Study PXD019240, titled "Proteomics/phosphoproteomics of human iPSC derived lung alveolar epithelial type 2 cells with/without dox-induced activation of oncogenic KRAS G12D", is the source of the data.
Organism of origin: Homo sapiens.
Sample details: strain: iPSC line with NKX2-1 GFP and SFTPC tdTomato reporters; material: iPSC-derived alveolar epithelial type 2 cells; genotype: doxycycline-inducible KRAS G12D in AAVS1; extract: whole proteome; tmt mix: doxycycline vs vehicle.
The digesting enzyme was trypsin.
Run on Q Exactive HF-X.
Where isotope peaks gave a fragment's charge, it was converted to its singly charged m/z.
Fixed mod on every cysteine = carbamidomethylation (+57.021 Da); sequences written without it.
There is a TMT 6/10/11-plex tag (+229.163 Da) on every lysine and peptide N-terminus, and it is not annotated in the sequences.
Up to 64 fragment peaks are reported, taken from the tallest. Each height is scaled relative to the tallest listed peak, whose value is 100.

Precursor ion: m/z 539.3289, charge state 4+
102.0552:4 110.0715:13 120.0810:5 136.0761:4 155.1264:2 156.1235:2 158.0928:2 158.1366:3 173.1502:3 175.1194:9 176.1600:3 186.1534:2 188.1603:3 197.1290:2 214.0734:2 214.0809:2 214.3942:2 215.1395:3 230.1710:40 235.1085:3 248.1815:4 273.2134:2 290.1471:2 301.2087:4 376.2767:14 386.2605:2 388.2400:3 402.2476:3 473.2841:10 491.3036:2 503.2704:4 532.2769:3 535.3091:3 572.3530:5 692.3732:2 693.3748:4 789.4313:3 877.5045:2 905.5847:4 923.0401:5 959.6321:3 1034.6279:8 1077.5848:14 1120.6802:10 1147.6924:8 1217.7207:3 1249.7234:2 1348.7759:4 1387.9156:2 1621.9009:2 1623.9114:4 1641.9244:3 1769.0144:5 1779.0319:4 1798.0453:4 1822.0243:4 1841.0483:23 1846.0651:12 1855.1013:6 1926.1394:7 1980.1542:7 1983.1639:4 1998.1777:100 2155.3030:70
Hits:
* ASFIKDEGKDK (confidence 90%)
Molecular formula: C86[13C]16H168N18[15N]4O27
Monoisotopic mass: 2153.2867 Da
Explained intensity: 21%
Backbone bonds with an ion: 7 of 10
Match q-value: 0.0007
Protein match: U3 small nucleolar ribonucleoprotein protein MPP10 (MPHOSPH10, O00566)
Location: 628-638
Organism: Homo sapiens
Neutral mass: 2153.286 Da
Interpreted peaks:
102.0552 immonium E
120.0810 immonium F
230.1710 whole tag
273.2134 a1
301.2087 b1
376.2767 y1
388.2400 b2
491.3036 y2
535.3091 b3
905.5847 y4
1034.6279 y5
1120.6802 b6
1249.7234 b7
1779.0319 b10